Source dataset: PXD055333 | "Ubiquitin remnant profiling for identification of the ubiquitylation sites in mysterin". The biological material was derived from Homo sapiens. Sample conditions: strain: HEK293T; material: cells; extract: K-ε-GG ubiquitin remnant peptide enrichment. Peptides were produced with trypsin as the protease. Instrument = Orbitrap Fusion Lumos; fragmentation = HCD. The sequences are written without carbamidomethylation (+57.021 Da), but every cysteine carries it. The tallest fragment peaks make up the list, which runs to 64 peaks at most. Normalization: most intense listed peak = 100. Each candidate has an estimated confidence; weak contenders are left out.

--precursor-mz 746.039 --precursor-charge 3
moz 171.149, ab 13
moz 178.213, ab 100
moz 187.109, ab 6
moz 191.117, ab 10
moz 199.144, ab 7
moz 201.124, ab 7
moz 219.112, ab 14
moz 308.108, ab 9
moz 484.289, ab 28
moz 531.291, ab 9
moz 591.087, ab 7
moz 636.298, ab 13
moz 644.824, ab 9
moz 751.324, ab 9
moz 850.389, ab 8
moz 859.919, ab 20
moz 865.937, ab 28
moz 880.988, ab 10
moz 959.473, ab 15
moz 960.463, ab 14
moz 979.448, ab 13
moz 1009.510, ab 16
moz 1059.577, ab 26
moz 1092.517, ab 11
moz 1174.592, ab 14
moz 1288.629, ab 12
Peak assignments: y5 636.298, y6 +D 751.324, y7 +V 850.389, y9 +LE 1092.517, y14++ 865.937, b2 +VV 199.144, a2 171.149
Potential peptides:
  VVFCPVK[+114.0429]EALEVDWSSEK (90%)
Mods: a diglycine remnant of ubiquitin on K7
Elemental formula: C100H154N24O32S
Calculated mass: 2235.0882 Da
Explained intensity: 21%
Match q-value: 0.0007
Measured neutral mass: 2235.095 Da
Order not shown by the fragments: F3-C4, P5-A9, L10-E11, W14-K18